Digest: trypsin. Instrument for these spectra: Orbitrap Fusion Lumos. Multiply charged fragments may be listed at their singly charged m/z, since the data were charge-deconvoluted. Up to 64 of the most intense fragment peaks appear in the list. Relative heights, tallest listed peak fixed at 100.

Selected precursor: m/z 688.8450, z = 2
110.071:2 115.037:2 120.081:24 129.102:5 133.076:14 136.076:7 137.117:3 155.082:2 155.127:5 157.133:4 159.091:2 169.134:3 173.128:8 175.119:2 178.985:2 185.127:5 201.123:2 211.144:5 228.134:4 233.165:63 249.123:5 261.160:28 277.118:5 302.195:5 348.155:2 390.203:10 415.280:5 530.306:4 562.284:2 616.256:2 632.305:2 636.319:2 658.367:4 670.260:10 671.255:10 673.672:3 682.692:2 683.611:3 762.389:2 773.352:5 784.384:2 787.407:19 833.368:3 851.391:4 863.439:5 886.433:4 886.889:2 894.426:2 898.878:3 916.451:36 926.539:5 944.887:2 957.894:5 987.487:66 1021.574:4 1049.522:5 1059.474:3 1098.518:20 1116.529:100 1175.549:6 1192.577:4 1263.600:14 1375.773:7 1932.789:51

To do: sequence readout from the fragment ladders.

The precursor sits at m/z 688.8450 with charge 2+, so the neutral mass is 1375.675 Da.

y series (read from the C-terminus; start 19.018, water plus a proton):
y1 155.127: +136.109 = K(+8.01)
y2 302.195: +147.068 = F
y3 415.280: +113.085 = L/I
y4 530.306: +115.026 = D
y5 658.367: +128.061 = Q
y6 787.407: +129.040 = E
y7 916.451: +129.044 = E
y8 987.487: +71.036 = A
y9 1116.529: +129.042 = E
y10 1263.600: +147.071 = F
What is left from the last y ion to MH+: 113.08 = L/I

b fragments, read from the N-terminus, starting with one proton (1.007):
b2 261.160: +260.153 = perhaps F + L/I (order unknown)
b3 390.203: +129.043 = E

The matched peptide reads LFEAEEQDLFK[+8.0142] and has a calculated mass of 1375.675 Da. The mass differences alone cannot distinguish L from I.

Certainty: very strong
Matched peaks:
ion	m/z
imm(F)	120.081
y1-H2O+	137.117
y1+	155.127
a2+	233.165
internal-FE-CO	249.123
b2+	261.160
internal-FE	277.118
y2+	302.195
internal-FEA	348.155
b3+	390.203
y3+	415.280
y4+	530.306
y10++	632.305
y5+	658.367
y6+	787.407
y7+	916.451
y8+	987.487
y9-H2O+	1098.518
y9+	1116.529
y10+	1263.600